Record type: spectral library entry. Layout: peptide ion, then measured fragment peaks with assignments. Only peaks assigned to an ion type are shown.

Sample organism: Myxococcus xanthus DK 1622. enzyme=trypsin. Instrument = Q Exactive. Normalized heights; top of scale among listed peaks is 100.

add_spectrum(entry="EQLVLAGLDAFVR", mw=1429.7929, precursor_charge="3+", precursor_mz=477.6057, ions=[
    (120.081,67,"imm. F"),
    (143.118,29,"int GL-CO"),
    (171.113,10,"int GL"),
    (175.119,56,"y1+"),
    (201.124,15,"int LD-CO"),
    (213.160,11,"int LV"),
    (229.119,12,"int LD"),
    (240.098,9,"b2-H2O+"),
    (257.161,14,"y2-NH3+"),
    (258.108,11,"b2+"),
    (274.186,31,"y2+"),
    (353.182,44,"b3-H2O+"),
    (371.192,14,"b3+"),
    (421.256,68,"y3+"),
    (452.247,13,"b4-H2O+"),
    (492.292,72,"y4+"),
    (607.323,100,"y5+"),
    (777.417,29,"y7+")
])
Reliability: almost certain, 99%

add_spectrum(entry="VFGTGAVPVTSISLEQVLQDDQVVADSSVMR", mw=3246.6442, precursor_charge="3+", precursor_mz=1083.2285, ions=[
    (247.144,10,"b2+"),
    (298.176,10,"int PVT"),
    (306.161,29,"y2+"),
    (371.193,9,"int LEQ"),
    (385.207,10,"int PVTS"),
    (405.223,14,"y3+"),
    (492.264,23,"y4+"),
    (498.290,10,"int PVTSI"),
    (505.279,18,"a6+"),
    (515.260,44,"b6-H2O+"),
    (533.272,50,"b6+"),
    (579.291,61,"y5+"),
    (604.346,28,"a7+"),
    (614.330,70,"b7-H2O+"),
    (632.341,61,"b7+"),
    (694.316,48,"y6+"),
    (765.356,96,"y7+"),
    (828.470,19,"b9+"),
    (864.425,100,"y8+"),
    (963.491,40,"y9+"),
    (1074.524,11,"y10-NH3+"),
    (1091.555,24,"y10+"),
    (1111.611,11,"b12-H2O+"),
    (1206.579,35,"y11+"),
    (1321.603,66,"y12+"),
    (1432.640,25,"y13-NH3+"),
    (1449.667,50,"y13+"),
    (1562.748,59,"y14+"),
    (1661.815,16,"y15+")
])
Reliability: highly likely, 90%